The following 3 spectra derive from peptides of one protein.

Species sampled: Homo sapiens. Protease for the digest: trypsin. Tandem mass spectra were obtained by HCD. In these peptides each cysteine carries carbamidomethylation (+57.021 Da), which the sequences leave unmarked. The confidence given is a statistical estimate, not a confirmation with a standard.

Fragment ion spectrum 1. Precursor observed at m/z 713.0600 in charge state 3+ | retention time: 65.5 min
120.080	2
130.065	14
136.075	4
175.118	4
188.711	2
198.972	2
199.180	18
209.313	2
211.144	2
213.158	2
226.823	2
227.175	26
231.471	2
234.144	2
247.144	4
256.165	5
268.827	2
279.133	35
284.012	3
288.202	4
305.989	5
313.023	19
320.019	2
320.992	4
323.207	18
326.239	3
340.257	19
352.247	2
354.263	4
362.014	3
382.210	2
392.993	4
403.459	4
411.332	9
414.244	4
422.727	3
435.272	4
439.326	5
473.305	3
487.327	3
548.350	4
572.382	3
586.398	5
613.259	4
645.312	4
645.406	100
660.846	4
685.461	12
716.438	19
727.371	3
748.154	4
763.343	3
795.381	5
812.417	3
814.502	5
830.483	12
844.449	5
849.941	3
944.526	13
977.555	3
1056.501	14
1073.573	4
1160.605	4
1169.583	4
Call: LLLVFVEYSENNAPLFIR
Certainty: confident
Fragment matches: 645.406: y5 | 227.175: b2 | 716.438: y6 | 340.257: b3 | 199.180: a2 | 323.207: y5(2+) | 944.526: y8 | 685.461: b6 | 830.483: y7 | 411.332: a4 | 439.326: b4 | 586.398: b5 | 814.502: b7 | 288.202: y2 | 1160.605: y10 | 435.272: y3 | 1073.573: y9 | 175.118: y1 | 548.350: y4 | 136.075: imm. Y | 247.144: internal VF | 977.555: b8 | 211.144: internal PL | 120.080: imm. F | 213.158: internal LV

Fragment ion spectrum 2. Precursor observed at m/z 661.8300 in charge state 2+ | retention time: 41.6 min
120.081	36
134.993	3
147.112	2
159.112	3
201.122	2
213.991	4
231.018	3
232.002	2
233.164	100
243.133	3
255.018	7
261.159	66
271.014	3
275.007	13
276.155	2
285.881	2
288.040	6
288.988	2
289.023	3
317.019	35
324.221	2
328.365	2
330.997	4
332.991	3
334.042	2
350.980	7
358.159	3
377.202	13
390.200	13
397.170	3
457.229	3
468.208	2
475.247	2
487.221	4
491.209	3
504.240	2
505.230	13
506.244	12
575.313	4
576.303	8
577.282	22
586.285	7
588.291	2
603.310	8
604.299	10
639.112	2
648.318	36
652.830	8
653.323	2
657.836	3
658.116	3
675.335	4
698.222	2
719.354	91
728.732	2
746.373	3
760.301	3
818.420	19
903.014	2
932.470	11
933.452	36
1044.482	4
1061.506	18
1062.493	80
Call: FLEN(deam)VAAAETEK
Certainty: fairly confident
Fragment matches: 233.164: a2 | 719.354: y7 | 1062.493: y10 | 261.159: b2 | 648.318: y6 | 933.452: y9 | 120.081: imm. F | 577.282: y5 | 818.420: y8 | 505.230: b4 | 377.202: y3 | 390.200: b3 | 506.244: y4 | 604.299: b5 | 576.303: a5 | 586.285: b5-18 | 675.335: b6 | 1044.482: y10-18 | 487.221: b4-18 | 746.373: b7 | 358.159: internal LEN(deam) | 457.229: internal LEN(deam)V | 243.133: internal LE | 276.155: y2 | 588.291: y11(2+) | 147.112: y1

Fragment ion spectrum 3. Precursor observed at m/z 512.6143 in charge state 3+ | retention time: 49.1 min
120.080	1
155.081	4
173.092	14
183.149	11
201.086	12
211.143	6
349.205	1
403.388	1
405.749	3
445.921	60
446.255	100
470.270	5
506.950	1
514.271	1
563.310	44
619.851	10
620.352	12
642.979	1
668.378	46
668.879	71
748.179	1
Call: AEPIWELPTRAPR
Certainty: confident
Fragment matches: 668.879: y11(2+) 13C | 445.921: y11(3+) | 668.378: y11(2+) | 563.310: y9(2+) | 173.092: a2 | 201.086: b2 | 620.352: y10(2+) 13C | 619.851: y10(2+) | 470.270: y8(2+) | 405.749: y7(2+) | 349.205: y6(2+)

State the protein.
FH1/FH2 domain-containing protein 1 (FHOD1, Q9Y613).

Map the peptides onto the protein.
LLLVFVEYSENNAPLFIR (225-242), FLENVAAAETEK (443-454), AEPIWELPTRAPR (526-538).

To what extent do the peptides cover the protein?
Sequence coverage: 43/1164 residues, 4%.